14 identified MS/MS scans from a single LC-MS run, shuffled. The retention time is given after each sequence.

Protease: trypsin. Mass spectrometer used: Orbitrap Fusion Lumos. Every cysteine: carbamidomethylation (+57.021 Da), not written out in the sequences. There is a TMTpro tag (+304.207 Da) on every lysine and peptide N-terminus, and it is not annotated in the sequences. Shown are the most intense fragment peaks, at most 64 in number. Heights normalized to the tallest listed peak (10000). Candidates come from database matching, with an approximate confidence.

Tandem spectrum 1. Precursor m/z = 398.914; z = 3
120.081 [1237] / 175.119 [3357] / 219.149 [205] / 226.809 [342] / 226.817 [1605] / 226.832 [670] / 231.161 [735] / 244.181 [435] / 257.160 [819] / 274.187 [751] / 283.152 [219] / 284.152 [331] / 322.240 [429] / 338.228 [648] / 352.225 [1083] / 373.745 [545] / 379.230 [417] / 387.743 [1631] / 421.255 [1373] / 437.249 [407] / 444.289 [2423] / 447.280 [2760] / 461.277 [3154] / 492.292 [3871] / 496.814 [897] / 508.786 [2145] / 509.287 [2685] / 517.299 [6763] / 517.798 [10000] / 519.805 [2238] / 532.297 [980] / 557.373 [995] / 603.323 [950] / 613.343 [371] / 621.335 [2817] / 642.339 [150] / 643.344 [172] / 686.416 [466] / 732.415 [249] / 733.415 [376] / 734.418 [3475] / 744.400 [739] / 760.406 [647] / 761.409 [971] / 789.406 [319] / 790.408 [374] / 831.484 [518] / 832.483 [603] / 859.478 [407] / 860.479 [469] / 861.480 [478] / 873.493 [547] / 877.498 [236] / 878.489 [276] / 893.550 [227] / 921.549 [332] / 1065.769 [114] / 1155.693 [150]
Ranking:
1. RLEAFVR	secure
Peak assignments: y1 +R (175.119) | y2 +V (274.187) | y3 +F (421.255) | y4 +A (492.292) | y5 +E (621.335) | y6 +L (734.418) | b1++ +R (231.161) | b3++ +LE (352.225) | b4++ +A (387.743) | b5 +F (921.549) | b5++ (461.277) | y2-NH3 (257.160) | y5-H2O (603.323) | b2-NH3 (557.373) | b3-NH3 (686.416) | b4-NH3++ (379.230) | a5 (893.550) | imm(F) (120.081)
Recorded at 52.3 min

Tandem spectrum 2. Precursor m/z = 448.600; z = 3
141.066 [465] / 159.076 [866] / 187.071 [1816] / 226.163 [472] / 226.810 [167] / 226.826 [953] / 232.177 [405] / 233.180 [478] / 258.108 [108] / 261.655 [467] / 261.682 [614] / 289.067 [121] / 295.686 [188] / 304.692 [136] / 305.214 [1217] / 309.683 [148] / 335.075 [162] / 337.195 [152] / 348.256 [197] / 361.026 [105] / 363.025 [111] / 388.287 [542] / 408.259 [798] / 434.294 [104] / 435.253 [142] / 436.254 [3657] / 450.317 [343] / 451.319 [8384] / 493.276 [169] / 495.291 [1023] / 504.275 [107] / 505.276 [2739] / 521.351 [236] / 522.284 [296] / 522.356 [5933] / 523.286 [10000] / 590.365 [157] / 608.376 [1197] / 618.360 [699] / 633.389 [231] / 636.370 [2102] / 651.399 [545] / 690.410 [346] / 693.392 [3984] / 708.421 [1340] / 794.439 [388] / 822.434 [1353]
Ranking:
1. MSIGEAK	secure
Peak assignments: y1 +K (451.319) | y1++ (226.163) | y2 +A (522.356) | y2++ (261.682) | y3 +E (651.399) | y4 +G (708.421) | b1 +M (436.254) | b2 +S (523.286) | b3 +I (636.370) | b4 +G (693.392) | b5 +E (822.434) | y1-NH3 (434.294) | y3-H2O (633.389) | y4-H2O (690.410) | b2-H2O (505.276) | b3-H2O (618.360) | a1 (408.259) | a2 (495.291) | a3 (608.376) | a5 (794.439) | int GE-CO (159.076) | int GE (187.071) | int GEA (258.108) | cleaved tag (305.214)
Recorded at 54.0 min

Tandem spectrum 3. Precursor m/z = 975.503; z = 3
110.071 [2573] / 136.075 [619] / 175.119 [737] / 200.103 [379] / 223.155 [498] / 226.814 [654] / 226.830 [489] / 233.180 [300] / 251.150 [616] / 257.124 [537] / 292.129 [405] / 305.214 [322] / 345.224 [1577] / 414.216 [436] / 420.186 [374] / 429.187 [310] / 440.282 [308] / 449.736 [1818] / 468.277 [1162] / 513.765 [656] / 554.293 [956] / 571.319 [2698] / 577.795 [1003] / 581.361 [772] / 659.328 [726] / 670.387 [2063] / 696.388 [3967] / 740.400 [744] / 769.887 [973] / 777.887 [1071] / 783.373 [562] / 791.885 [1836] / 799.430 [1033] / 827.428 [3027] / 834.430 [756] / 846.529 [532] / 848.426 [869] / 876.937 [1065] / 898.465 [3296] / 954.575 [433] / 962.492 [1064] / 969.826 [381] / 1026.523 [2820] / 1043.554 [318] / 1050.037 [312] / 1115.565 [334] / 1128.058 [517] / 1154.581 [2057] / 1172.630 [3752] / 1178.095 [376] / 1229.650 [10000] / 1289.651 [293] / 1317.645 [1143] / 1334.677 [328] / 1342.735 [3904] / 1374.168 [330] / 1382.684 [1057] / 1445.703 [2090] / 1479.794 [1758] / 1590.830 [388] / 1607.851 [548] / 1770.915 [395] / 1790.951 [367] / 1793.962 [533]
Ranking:
1. YLDMAQQYQHLGPLYEVPEGLR	secure
Peak assignments: y1 +R (175.119) | y3 +GL (345.224) | y5 +PE (571.319) | y6 +V (670.387) | y7 +E (799.430) | y8 +Y (962.492) | y10 +PL (1172.630) | y11 +G (1229.650) | y12 +L (1342.735) | y13 +H (1479.794) | y13++ (740.400) | y14 +Q (1607.851) | y15 +Y (1770.915) | b1 +Y (468.277) | b2 +L (581.361) | b3 +D (696.388) | b4 +M (827.428) | b5 +A (898.465) | b6 +Q (1026.523) | b7 +Q (1154.581) | b8 +Y (1317.645) | b9 +Q (1445.703) | b10++ +H (791.885) | b11++ +L (848.426) | b12++ +G (876.937) | b16++ (1128.058) | y5-NH3 (554.293) | y14-NH3 (1590.830) | b10-NH3++ (783.373) | a1 (440.282) | a8 (1289.651) | parent-NH3+++ (969.826) | int AQ (200.103) | int HL-CO (223.155) | int HL (251.150) | int QQ (257.124) | int QY (292.129) | int QQY (420.186) | int YQH (429.187) | imm(H) (110.071) | imm(Y) (136.075) | cleaved tag (305.214)
Recorded at 84.2 min

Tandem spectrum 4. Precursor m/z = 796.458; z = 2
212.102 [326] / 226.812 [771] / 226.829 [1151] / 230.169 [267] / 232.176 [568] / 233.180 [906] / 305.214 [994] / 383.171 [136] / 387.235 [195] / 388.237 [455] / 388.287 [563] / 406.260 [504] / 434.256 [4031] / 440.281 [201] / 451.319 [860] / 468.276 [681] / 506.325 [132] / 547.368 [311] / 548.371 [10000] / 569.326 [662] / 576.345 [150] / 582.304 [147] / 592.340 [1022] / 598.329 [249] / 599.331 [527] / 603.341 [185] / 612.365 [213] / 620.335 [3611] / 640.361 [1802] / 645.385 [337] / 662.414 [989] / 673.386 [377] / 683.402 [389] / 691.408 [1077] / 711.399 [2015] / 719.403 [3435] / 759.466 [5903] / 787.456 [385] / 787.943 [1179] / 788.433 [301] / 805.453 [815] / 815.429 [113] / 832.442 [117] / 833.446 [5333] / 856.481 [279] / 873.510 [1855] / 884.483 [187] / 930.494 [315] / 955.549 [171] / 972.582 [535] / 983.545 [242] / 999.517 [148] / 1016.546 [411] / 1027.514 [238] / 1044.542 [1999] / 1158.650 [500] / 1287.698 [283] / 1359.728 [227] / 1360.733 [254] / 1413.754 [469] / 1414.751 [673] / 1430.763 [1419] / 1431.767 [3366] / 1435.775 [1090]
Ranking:
1. EWVNPNPK	secure
Peak assignments: y1 +K (451.319) | y2 +P (548.371) | y3 +N (662.414) | y4 +P (759.466) | y5 +N (873.510) | y6 +V (972.582) | y7 +W (1158.650) | b1 +E (434.256) | b2 +W (620.335) | b3 +V (719.403) | b4 +N (833.446) | b5 +P (930.494) | b6 +N (1044.542) | y3-NH3 (645.385) | y5-NH3 (856.481) | y6-NH3 (955.549) | b4-H2O (815.429) | b6-NH3 (1027.514) | a1 (406.260) | a2 (592.340) | a3 (691.408) | a4 (805.453) | a6 (1016.546) | parent-H2O++ (787.456) | parent-NH3++ (787.943) | int NP (212.102) | cleaved tag (305.214)
Recorded at 57.0 min

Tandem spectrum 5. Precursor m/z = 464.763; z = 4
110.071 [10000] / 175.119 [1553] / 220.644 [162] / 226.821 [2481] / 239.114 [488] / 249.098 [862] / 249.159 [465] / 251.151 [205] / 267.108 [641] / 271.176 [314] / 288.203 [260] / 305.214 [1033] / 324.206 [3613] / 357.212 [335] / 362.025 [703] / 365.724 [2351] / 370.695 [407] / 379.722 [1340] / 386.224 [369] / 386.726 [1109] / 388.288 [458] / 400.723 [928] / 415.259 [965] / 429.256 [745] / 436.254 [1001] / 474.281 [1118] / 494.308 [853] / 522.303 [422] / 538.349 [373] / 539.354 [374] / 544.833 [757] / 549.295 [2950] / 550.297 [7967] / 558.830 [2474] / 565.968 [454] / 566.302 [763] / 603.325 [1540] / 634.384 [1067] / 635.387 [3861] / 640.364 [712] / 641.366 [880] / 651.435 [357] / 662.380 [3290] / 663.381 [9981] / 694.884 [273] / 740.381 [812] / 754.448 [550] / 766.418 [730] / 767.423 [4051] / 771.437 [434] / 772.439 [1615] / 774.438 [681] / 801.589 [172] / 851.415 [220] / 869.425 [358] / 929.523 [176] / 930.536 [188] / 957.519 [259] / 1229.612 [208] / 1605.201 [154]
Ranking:
1. YSKEHEWLR	secure
Peak assignments: y1 +R (175.119) | y2 +L (288.203) | y3 +W (474.281) | y4 +E (603.325) | y5 +H (740.381) | y5++ (370.695) | y6 +E (869.425) | y8++ +SK (694.884) | b3++ +YSK (494.308) | b4++ +E (558.830) | y2-NH3 (271.176) | y6-H2O (851.415) | imm(H) (110.071) | cleaved tag (305.214)
Recorded at 49.5 min

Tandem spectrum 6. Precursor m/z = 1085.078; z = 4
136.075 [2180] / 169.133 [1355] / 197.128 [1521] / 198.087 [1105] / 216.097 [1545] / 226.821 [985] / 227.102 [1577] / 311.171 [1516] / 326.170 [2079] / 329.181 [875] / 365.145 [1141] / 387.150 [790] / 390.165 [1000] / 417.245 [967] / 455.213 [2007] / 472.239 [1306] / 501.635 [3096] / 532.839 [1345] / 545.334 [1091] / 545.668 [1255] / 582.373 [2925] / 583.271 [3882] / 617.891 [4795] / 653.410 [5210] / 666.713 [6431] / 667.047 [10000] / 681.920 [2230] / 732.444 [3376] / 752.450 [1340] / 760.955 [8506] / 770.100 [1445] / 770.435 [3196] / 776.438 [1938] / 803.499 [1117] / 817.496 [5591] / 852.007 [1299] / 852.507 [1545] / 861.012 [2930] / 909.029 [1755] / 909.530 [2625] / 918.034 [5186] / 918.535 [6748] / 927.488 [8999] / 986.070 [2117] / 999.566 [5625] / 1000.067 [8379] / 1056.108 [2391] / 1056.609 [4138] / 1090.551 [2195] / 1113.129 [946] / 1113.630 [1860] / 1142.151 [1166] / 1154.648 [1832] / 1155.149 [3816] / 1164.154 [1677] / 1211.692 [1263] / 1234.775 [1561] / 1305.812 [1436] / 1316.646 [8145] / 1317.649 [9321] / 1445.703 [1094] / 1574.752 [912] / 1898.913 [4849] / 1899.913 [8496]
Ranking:
1. KGGVNVAAGTGISNYINTIPVEEQPEYPGNLELER	secure
Peak assignments: y3 +LER (417.245) | y8 (927.488) | y9 +Y (1090.551) | y11 +PE (1316.646) | y16 (1898.913) | b5++ (532.839) | b6++ +V (582.373) | b7 +A (1234.775) | b7++ (617.891) | b8 +A (1305.812) | b8++ (653.410) | b9++ +G (681.920) | b10++ +T (732.444) | b11++ +G (760.955) | b12++ +I (817.496) | b13++ +S (861.012) | b14++ +N (918.034) | b15++ +Y (999.566) | b16++ +I (1056.108) | b17++ +N (1113.129) | b13-H2O++ (852.007) | b13-NH3++ (852.507) | b14-H2O++ (909.029) | b18-H2O++ (1154.648) | b18-NH3++ (1155.149) | b19-NH3++ (1211.692) | int PV-CO (169.133) | int PV (197.128) | int NT-H2O (198.087) | int NT (216.097) | int PE (227.102) | int INT-H2O (311.171) | int PVE (326.170) | int INT (329.181) | int SNY (365.145) | int EEQ (387.150) | int PEY (390.165) | int PVEE (455.213) | int PVEEQ (583.271) | imm(Y) (136.075) | b14-H2O++ M+1 (909.530) | b14++ M+1 (918.535) | b15++ M+1 (1000.067) | b16++ M+1 (1056.609) | b17++ M+1 (1113.630) | y11 M+1 (1317.649) | y16 M+1 (1899.913)
Recorded at 82.2 min

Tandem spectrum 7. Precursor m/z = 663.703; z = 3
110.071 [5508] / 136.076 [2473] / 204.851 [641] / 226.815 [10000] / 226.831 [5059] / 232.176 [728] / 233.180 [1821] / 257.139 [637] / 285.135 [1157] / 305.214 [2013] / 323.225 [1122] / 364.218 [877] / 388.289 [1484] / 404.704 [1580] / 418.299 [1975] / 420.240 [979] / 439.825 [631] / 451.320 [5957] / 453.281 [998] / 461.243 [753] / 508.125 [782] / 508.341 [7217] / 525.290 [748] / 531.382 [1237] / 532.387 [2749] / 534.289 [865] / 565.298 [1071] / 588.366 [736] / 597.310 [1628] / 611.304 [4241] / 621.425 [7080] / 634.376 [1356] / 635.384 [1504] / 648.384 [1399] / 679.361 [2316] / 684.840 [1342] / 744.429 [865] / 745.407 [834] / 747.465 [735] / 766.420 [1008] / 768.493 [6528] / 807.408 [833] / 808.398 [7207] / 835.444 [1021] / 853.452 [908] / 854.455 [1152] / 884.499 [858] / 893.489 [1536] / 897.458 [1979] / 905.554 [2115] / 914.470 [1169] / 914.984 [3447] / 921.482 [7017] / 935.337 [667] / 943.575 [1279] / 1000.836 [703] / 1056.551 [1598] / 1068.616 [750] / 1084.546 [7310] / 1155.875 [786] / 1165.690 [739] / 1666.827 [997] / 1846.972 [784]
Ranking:
1. DSTAELYHFIGK	secure
Peak assignments: y1 +K (451.320) | y2 +G (508.341) | y3 +I (621.425) | y4 +F (768.493) | y5 +H (905.554) | y5++ (453.281) | y6 +Y (1068.616) | b1 +D (420.240) | b4 +STA (679.361) | b5 +E (808.398) | b6 +L (921.482) | b7 +Y (1084.546) | b8++ +H (611.304) | b9++ +F (684.840) | a6 (893.489) | a7 (1056.551) | int HF-CO (257.139) | int HF (285.135) | imm(H) (110.071) | imm(Y) (136.076) | cleaved tag (305.214)
Recorded at 75.1 min

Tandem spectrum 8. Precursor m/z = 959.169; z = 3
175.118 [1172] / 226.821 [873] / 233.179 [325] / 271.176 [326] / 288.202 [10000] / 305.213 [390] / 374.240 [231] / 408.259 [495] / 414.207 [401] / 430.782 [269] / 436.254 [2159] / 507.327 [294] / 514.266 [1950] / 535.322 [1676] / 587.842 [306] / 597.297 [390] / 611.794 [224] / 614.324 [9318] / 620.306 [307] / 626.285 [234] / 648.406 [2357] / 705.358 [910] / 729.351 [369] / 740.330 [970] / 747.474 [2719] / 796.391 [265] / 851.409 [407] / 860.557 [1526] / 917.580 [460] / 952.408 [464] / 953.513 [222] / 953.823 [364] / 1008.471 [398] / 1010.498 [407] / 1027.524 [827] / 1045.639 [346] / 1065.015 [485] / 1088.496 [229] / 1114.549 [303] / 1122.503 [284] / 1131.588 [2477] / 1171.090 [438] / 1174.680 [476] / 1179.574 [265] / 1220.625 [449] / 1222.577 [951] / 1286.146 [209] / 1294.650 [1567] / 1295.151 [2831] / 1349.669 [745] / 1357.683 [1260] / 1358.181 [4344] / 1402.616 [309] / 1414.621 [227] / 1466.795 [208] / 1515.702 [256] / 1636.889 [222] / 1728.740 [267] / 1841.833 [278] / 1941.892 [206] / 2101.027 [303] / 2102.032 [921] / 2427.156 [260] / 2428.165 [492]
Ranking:
1. MVLVLGQEYEGLPDAARDPNDLR	secure
Peak assignments: y1 +R (175.118) | y2 +L (288.202) | y5 +PND (614.324) | y6 +D (729.351) | y9 +AAR (1027.524) | y9++ (514.266) | y11++ +PD (620.306) | y13++ +GL (705.358) | y15++ +YE (851.409) | y18++ +GQE (1008.471) | y19++ +L (1065.015) | y20++ +V (1114.549) | y21++ +L (1171.090) | y22++ +V (1220.625) | b1 +M (436.254) | b2 +V (535.322) | b3 +L (648.406) | b4 +V (747.474) | b5 +L (860.557) | b6 +G (917.580) | b7 +Q (1045.639) | b8 +E (1174.680) | b10 +YE (1466.795) | b12 +GL (1636.889) | b18++ (1131.588) | b21++ +PND (1294.650) | y2-NH3 (271.176) | y5-NH3 (597.297) | y9-NH3 (1010.498) | y11-NH3 (1222.577) | y11-NH3++ (611.794) | y17-NH3 (1941.892) | b21-NH3++ (1286.146) | a1 (408.259) | a2 (507.327) | int DAAR (414.207) | int PDAARD (626.285) | cleaved tag (305.213) | b21++ M+1 (1295.151)
Recorded at 83.5 min

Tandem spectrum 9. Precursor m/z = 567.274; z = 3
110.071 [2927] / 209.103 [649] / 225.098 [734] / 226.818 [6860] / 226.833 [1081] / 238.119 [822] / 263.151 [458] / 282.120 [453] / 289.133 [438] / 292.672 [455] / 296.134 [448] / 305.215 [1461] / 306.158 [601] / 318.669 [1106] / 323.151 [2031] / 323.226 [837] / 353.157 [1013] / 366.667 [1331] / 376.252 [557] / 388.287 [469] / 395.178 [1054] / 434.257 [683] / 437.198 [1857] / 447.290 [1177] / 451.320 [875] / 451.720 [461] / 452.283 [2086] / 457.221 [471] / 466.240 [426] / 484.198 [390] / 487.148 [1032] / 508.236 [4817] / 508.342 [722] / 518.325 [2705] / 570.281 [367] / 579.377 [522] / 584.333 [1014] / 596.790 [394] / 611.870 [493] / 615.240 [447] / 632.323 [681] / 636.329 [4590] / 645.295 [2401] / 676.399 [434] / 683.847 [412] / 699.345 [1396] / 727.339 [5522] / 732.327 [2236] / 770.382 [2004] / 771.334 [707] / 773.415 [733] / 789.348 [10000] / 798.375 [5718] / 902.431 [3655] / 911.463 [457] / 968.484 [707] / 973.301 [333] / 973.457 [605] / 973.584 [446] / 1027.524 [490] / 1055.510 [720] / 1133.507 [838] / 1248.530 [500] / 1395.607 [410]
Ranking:
1. FDCALGSHAMMR	secure
Peak assignments: y2 +MR (306.158) | y3 +M (437.198) | y4 +A (508.236) | y5 +H (645.295) | y5++ (323.151) | y6 +S (732.327) | y6++ (366.667) | y7 +G (789.348) | y7++ (395.178) | y8 +L (902.431) | y8++ (451.720) | y10 +CA (1133.507) | y11 +D (1248.530) | b1 +F (452.283) | b3 +DC (727.339) | b4 +A (798.375) | b5 +L (911.463) | b6 +G (968.484) | b7 +S (1055.510) | b8++ +H (596.790) | y2-NH3 (289.133) | y7-H2O (771.334) | a3 (699.345) | a4 (770.382) | a7 (1027.524) | int HA (209.103) | int SH (225.098) | int GSH (282.120) | int SHA (296.134) | int GSHA (353.157) | imm(H) (110.071) | cleaved tag (305.215)
Recorded at 58.7 min

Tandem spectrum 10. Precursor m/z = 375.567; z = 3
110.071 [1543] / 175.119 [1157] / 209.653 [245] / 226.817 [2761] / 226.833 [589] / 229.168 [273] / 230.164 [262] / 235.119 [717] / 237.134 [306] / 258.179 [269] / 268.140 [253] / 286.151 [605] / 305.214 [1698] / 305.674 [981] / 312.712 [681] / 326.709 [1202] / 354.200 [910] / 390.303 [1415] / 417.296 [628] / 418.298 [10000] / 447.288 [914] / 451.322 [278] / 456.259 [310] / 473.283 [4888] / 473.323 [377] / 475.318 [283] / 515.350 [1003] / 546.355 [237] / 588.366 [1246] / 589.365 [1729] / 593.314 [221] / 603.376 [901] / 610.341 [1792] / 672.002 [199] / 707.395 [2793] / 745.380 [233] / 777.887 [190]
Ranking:
1. LPHVAQR	secure
Peak assignments: y1 +R (175.119) | y4 +VAQ (473.283) | y5 +H (610.341) | y5++ (305.674) | y6 +P (707.395) | y6++ (354.200) | b1 +L (418.298) | b2 +P (515.350) | b3++ +H (326.709) | y2-NH3 (286.151) | y4-NH3 (456.259) | y5-NH3 (593.314) | a1 (390.303) | int PH (235.119) | int HV (237.134) | imm(H) (110.071) | cleaved tag (305.214)
Recorded at 40.5 min

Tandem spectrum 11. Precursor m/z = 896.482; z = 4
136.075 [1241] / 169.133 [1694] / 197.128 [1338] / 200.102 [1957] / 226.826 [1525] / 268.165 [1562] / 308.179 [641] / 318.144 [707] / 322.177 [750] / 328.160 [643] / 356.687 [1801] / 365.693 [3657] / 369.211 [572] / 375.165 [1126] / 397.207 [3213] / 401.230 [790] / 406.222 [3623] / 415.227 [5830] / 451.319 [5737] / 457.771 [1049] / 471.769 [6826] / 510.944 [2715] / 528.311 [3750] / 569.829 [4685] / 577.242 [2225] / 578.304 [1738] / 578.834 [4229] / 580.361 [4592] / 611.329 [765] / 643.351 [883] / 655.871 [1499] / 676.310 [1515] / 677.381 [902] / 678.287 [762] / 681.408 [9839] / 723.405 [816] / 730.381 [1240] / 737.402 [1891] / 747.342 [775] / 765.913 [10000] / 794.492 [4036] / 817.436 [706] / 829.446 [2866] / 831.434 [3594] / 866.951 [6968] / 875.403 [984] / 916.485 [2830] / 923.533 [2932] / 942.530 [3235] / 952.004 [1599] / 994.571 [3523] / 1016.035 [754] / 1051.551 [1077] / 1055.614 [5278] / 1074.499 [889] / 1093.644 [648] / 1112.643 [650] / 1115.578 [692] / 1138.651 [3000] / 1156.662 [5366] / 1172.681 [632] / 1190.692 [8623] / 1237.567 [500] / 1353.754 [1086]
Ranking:
1. NSHSVIITPGYGMAVAQAQYPVAEITEK	secure
Peak assignments: y1 +K (451.319) | y2 +E (580.361) | y3 +T (681.408) | y4 +I (794.492) | y5 +E (923.533) | y6 +A (994.571) | y7 +V (1093.644) | y8 +P (1190.692) | y9 +Y (1353.754) | y9++ (677.381) | b3 +NSH (643.351) | b3++ (322.177) | b4 +S (730.381) | b4++ (365.693) | b5 +V (829.446) | b5++ (415.227) | b6 +I (942.530) | b6++ (471.769) | b7 +I (1055.614) | b7++ (528.311) | b8 +T (1156.662) | b8++ (578.834) | b10++ +PG (655.871) | b11++ +Y (737.402) | b12++ +G (765.913) | b13++ +M (831.434) | b14++ +A (866.951) | b15++ +V (916.485) | b16++ +A (952.004) | b17++ +Q (1016.035) | b18++ +A (1051.551) | b19++ +Q (1115.578) | y8-H2O (1172.681) | b4-H2O++ (356.687) | b5-H2O++ (406.222) | b8-H2O (1138.651) | b8-H2O++ (569.829) | int PV-CO (169.133) | int PV (197.128) | int AQ (200.102) | int PVA (268.165) | int PGY (318.144) | int QAQ (328.160) | int ITPG (369.211) | int PGYG (375.165) | int PVAE (397.207) | int PGYGMA (577.242) | imm(Y) (136.075)
Recorded at 81.2 min

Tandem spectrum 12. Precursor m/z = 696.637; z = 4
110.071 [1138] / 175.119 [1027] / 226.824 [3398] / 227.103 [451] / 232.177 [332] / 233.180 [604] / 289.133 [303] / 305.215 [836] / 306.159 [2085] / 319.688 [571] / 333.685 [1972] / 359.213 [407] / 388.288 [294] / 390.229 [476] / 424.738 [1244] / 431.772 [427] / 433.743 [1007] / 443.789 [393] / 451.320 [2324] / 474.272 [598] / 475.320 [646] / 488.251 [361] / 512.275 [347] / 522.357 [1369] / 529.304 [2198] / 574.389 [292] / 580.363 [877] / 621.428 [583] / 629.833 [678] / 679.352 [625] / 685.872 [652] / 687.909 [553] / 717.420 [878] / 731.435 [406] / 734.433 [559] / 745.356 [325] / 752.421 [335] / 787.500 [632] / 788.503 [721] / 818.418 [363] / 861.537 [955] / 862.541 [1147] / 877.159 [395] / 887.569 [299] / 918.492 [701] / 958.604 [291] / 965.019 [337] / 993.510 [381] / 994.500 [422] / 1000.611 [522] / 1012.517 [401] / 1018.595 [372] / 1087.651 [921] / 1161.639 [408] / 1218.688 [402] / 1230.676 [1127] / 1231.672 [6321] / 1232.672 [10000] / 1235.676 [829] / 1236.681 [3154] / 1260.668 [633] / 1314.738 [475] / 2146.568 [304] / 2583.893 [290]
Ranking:
1. SHHISVYEIVGEQGLLHEK	secure
Peak assignments: y1 +K (451.320) | y2 +E (580.363) | y3 +H (717.420) | y3++ (359.213) | y6 +GLL (1000.611) | y9 +GEQ (1314.738) | y17+++ (752.421) | b2 +SH (529.304) | b3++ +H (333.685) | b4++ +I (390.229) | b5++ +S (433.743) | b9++ (685.872) | b5-H2O++ (424.738) | b6-H2O++ (474.272) | imm(H) (110.071) | cleaved tag (305.215)
Recorded at 68.2 min

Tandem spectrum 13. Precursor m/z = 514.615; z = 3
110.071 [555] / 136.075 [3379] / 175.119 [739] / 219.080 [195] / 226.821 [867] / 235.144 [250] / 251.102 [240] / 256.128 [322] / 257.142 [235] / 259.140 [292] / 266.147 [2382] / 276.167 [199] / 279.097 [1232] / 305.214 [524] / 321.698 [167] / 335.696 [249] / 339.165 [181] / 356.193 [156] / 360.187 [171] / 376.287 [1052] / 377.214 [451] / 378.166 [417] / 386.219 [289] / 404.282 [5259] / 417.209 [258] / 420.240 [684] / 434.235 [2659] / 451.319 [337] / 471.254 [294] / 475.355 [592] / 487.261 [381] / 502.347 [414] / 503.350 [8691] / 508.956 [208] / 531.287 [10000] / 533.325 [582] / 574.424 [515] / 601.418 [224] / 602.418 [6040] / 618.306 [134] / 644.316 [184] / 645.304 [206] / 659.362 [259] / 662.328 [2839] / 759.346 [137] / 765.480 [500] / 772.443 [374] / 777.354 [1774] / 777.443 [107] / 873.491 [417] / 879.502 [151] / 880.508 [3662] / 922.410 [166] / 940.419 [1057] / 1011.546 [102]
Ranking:
1. VVVYDMPGTTR	secure
Peak assignments: y1 +R (175.119) | y2 +T (276.167) | y3 +T (377.214) | y4 +G (434.235) | y5 +P (531.287) | y5++ (266.147) | y6 +M (662.328) | y7 +D (777.354) | y8 +Y (940.419) | b1 +V (404.282) | b2 +V (503.350) | b3 +V (602.418) | b4 +Y (765.480) | b5 +D (880.508) | b6 +M (1011.546) | y2-NH3 (259.140) | y3-NH3 (360.187) | y4-NH3 (417.209) | y5-H2O++ (257.142) | y6-H2O (644.316) | y6-NH3 (645.304) | y7-H2O (759.346) | y8-H2O (922.410) | a1 (376.287) | a2 (475.355) | a3 (574.424) | int YD-CO (251.102) | int PGT (256.128) | int YD (279.097) | int VYD (378.166) | imm(Y) (136.075) | cleaved tag (305.214)
Recorded at 63.0 min

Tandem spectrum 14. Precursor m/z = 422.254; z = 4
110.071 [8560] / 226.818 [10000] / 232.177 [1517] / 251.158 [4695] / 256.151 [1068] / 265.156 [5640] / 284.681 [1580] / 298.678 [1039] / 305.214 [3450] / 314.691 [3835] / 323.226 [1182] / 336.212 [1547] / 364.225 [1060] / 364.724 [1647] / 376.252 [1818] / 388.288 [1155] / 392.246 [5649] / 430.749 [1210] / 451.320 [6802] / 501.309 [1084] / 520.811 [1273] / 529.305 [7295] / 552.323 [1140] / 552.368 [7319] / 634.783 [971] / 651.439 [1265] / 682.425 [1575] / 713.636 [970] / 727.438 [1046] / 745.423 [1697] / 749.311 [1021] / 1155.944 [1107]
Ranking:
1. SHVVVNGHTK	secure
Peak assignments: y1 +K (451.320) | y2 +T (552.368) | y5++ +NGH (430.749) | b1 +S (392.246) | b2 +H (529.305) | b2++ (265.156) | b3++ +V (314.691) | b4 +V (727.438) | b4++ (364.225) | y3-H2O++ (336.212) | y4-H2O++ (364.724) | y7-H2O++ (520.811) | b2-H2O++ (256.151) | a2 (501.309) | imm(H) (110.071) | cleaved tag (305.214)
Recorded at 32.1 min